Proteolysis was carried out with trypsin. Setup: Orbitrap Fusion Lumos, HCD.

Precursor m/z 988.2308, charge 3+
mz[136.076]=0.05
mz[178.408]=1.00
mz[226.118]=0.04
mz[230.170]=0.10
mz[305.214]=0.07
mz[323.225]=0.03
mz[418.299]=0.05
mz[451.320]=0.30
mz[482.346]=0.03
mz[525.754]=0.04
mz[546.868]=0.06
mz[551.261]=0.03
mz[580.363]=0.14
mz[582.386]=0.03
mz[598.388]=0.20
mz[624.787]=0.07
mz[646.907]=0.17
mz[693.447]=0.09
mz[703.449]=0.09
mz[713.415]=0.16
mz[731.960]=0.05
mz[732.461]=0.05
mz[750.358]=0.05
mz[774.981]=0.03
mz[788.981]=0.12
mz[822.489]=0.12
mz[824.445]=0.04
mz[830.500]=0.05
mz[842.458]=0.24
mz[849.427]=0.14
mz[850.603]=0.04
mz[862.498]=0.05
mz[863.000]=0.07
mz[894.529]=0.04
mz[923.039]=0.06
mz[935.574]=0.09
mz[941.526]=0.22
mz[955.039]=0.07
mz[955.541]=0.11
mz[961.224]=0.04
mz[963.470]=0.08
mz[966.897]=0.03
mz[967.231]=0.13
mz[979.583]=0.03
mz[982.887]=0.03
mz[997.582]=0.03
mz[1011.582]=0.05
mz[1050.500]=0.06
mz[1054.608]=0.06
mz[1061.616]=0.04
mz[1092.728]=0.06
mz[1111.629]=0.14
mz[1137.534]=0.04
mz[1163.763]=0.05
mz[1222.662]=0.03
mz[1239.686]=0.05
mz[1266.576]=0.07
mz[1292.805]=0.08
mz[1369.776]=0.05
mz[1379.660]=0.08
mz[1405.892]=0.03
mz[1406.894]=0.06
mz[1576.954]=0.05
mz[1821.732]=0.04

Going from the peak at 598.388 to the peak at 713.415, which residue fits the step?
With a residue mass of 115.027, aspartate (D) matches the gap of 115.027.

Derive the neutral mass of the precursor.
First m/z − 1.00728, then × 3: 2961.671 Da.

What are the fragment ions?
451.320 is y1; 842.458 is y4; 941.526 is y5; 598.388 is y2; 646.907 is b6(2+); 713.415 is y3; 1111.629 is y7; 788.981 is b9(2+); 955.541 is b12(2+) 13C; 703.449 is b7(2+); 1292.805 is b6; 305.214 is intact tag; 863.000 is b10(2+) 13C; 955.039 is b12(2+); 546.868 is b4(2+); 1054.608 is y6; 1092.728 is b4; 1406.894 is b7 13C; 732.461 is b8(2+) 13C; 731.960 is b8(2+); 862.498 is b10(2+); 1239.686 is y8; 1576.954 is b9; 1011.582 is b13(2+); 1163.763 is b5; 418.299 is b1; 850.603 is b2; 824.445 is y4-18; 1405.892 is b7; 582.386 is b5(2+); 482.346 is b3(2+); 1222.662 is y8-17; 966.897 is precursor-64(3+)

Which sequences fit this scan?
#1 [TMTpro]-LK[TMTpro]LEAELGNM[Oxidation]QGLVEDFK[TMTpro] (confidence 99%)